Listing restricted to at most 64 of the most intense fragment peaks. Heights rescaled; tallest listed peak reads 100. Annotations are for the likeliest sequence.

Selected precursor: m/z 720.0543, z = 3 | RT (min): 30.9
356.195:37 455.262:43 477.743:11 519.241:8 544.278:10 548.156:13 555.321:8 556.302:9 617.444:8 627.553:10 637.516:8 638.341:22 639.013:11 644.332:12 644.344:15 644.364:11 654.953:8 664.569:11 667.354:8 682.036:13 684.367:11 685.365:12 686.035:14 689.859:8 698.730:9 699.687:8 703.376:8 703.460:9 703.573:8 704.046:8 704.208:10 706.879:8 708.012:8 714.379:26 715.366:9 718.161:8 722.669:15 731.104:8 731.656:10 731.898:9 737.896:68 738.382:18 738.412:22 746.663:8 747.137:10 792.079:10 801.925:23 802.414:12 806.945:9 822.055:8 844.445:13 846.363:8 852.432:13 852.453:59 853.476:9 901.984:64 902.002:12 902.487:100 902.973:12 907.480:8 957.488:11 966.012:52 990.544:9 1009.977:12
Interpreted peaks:
| m/z | ion |
|---|---|
| 356.195 | b3 |
| 455.262 | b4 |
| 644.344 | y18(3+) |
| 682.036 | y19(3+) |
| 684.367 | b6 |
| 714.379 | prec-17(3+) |
| 737.896 | y14(2+) |
| 801.925 | y15(2+) |
| 852.453 | y16(2+) |
| 901.984 | y17(2+) |
| 902.487 | y17(2+) iso1 |
| 966.012 | y18(2+) |
Suggested sequence: NLQVTQPTVGMNFKTPRGAV
ID confidence: 90%
Modified residues: none; Elemental formula: C94H156N28O28S; Calculated mass: 2157.1365 Da; Precursor mass error: +2.1 ppm; Bond coverage: 6 of 19; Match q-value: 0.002; Source protein: Small ribosomal subunit protein eS17 (Rps17, P63276); Location: 116-135; Organism: Mus musculus; Neutral mass: 2157.141 Da; Residues the ladder does not order: P7-V20

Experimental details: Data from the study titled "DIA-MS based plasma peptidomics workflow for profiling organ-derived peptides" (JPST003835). The biological source of the sample is Mus musculus. Sample conditions: material: liver; extract: endogenous peptide extract. The peptides went into the measurement without being digested by a protease. Analysis was carried out on timsTOF HT.